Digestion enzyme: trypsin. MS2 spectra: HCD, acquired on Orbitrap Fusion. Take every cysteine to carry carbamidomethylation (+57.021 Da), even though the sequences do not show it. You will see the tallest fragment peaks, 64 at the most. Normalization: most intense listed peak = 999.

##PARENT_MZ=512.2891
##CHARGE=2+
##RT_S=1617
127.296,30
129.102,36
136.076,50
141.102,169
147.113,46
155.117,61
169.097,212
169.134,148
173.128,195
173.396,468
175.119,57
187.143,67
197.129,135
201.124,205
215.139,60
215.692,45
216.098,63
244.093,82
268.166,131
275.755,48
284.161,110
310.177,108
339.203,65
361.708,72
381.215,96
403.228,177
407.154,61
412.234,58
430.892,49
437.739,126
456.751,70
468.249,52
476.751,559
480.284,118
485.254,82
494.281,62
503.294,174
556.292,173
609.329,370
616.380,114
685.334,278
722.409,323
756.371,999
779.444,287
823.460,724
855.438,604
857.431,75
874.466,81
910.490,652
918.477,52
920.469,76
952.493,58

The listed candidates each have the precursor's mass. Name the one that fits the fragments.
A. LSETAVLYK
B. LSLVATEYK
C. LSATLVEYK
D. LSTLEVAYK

Answer: D
Counting the matched b and y ions gives 6 for A, 6 for B, 6 for C and 11 for D.

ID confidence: near certain
Peak annotations: 823.460 y7; 910.490 y8; 609.329 y5; 722.409 y6; 201.124 b2; 173.128 a2; 403.228 y7-H2O 2+; 480.284 y4; 284.161 b3-H2O; 310.177 y2; 381.215 y3; 361.708 y6 2+; 412.234 y7 2+; 136.076 Imm-Y; 147.113 y1; 129.102 y1-H2O
Likely interfering peptide: APVAEAFYR [z=2] - 169.097 b2; 175.119 y1; 268.166 b3; 339.203 b4; 468.249 b5; 485.254 y3; 556.292 y4; 685.334 y5; 756.371 y6; 855.438 y7; 952.493 y8